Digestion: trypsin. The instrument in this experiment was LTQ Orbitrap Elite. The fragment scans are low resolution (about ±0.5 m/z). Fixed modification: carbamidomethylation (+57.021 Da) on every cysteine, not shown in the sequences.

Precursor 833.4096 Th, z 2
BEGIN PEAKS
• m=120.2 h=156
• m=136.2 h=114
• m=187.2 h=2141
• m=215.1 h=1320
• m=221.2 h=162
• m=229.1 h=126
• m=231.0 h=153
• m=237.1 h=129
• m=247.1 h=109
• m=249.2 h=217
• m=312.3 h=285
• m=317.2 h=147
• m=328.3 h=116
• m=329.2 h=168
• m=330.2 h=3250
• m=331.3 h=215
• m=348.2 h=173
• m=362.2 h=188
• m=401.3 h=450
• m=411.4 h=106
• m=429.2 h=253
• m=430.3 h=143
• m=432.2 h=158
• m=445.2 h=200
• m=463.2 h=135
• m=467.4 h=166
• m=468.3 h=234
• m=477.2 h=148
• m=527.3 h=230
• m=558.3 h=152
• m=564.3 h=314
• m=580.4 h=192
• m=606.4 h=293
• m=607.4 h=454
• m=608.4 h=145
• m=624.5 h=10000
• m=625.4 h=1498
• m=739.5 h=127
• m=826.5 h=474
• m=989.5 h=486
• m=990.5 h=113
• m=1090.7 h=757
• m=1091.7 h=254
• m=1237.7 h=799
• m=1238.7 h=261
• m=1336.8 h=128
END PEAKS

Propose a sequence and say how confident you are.
#1 TLDVFTYSDPPTGPR (99%)

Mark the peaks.
| m/z | ion |
|---|---|
| 527.3 | y5 |
| 624.5 | y6 |
| 826.5 | y8 |
| 989.5 | y9 |
| 1090.7 | y10 |
| 1237.7 | y11 |
| 215.1 | b2 |
| 330.2 | b3 |
| 429.2 | b4 |
| 606.4 | y6-H2O |
| 607.4 | y6-NH3 |
| 187.2 | a2 |
| 401.3 | a4 |
| 608.4 | y6-NH3 isotope |
| 625.4 | y6 isotope |
| 990.5 | y9 isotope |
| 1091.7 | y10 isotope |
| 1238.7 | y11 isotope |

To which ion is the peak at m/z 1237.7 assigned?
The ion y11 gives the peak at m/z 1237.7; it corresponds to the last 11 residues (FTYSDPPTGPR), charge 1+.

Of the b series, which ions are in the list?
b2, b3 and b4.

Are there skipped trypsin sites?
Count: 0.

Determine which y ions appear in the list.
y5, y6, y8, y9, y10 and y11.